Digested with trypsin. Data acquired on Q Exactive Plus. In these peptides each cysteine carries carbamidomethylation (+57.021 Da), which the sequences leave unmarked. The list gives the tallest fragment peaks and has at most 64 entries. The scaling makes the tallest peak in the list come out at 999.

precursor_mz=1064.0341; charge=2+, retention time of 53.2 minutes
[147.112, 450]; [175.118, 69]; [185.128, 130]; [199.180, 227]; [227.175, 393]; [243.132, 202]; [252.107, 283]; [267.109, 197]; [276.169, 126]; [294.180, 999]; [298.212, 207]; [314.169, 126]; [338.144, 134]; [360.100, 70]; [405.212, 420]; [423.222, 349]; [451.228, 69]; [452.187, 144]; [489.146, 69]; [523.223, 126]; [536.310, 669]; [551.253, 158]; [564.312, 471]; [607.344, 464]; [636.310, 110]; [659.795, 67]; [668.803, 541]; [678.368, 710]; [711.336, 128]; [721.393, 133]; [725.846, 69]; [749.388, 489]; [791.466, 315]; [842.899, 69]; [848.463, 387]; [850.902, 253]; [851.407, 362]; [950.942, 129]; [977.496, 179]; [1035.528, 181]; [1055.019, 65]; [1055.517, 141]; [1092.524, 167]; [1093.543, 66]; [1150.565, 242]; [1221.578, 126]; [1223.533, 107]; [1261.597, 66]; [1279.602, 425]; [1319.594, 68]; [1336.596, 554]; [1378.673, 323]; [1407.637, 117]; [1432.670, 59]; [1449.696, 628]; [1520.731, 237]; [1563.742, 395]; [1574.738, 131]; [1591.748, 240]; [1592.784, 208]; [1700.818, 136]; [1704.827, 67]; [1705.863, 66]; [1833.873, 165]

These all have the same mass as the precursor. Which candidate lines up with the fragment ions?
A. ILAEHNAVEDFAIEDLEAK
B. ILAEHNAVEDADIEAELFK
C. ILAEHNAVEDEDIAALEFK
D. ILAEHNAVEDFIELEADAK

Select C (ILAEHNAVEDEDIAALEFK).

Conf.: 99%
Peak labels: 147.112 y1 | 294.180 y2 | 423.222 y3 | 536.310 y4 | 607.344 y5 | 791.466 y7 | 1035.528 y9 | 1150.565 y10 | 1279.602 y11 | 1378.673 y12 | 1563.742 y14 | 1700.818 y15 | 850.902 y15(2+) | 950.942 y17(2+) | 227.175 b2 | 298.212 b3 | 564.312 b5 | 678.368 b6 | 749.388 b7 | 848.463 b8 | 977.496 b9 | 1092.524 b10 | 1221.578 b11 | 1336.596 b12 | 668.803 b12(2+) | 1449.696 b13 | 1520.731 b14 | 1591.748 b15 | 1704.827 b16 | 1833.873 b17 | 276.169 y2-H2O | 405.212 y3-H2O | 1261.597 y11-H2O | 1319.594 b12-NH3 | 659.795 b12-H2O(2+) | 1432.670 b13-NH3 | 1574.738 b15-NH3 | 199.180 a2 | 721.393 a7 | 1055.019 parent-H2O(2+) | 1055.517 parent-NH3(2+) | 185.128 internal-LA | 243.132 internal-LE | 252.107 internal-HN | 267.109 internal-EH | 314.169 internal-LAE | 338.144 internal-AEH | 360.100 internal-DED | 451.228 internal-LAEH | 452.187 internal-AEHN | 489.146 internal-EDED | 851.407 y15(2+) isotope